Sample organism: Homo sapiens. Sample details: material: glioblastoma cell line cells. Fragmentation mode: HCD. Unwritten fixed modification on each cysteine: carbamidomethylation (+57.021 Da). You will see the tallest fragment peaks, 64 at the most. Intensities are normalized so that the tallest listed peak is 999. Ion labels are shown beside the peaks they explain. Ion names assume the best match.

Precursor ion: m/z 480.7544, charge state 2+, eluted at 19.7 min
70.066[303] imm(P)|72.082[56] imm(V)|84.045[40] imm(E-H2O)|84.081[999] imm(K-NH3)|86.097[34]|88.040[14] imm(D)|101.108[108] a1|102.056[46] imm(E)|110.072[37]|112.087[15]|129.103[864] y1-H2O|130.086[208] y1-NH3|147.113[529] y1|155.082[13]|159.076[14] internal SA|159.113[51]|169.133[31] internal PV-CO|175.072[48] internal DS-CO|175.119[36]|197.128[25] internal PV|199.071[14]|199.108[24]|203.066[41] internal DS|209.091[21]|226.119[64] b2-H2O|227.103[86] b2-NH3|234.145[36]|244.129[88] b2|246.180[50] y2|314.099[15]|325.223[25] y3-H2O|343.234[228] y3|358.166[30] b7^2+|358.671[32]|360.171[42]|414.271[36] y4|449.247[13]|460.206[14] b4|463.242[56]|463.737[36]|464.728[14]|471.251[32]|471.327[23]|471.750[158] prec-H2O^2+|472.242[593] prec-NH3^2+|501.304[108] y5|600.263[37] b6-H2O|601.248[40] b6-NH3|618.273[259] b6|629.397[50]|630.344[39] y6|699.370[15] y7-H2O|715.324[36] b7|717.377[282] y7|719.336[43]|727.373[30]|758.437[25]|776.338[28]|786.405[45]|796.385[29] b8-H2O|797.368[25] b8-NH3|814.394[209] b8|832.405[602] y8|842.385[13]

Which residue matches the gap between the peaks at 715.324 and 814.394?
With a residue mass of 99.068, valine (V) matches the gap of 99.070.

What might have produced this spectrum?
KDSESAPVK
Confidence: 99%

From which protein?
SWI/SNF complex subunit SMARCC2 (SMARCC2, Q8TAQ2), residues 365 to 373.

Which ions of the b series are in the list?
b2, b4, b6, b7 and b8.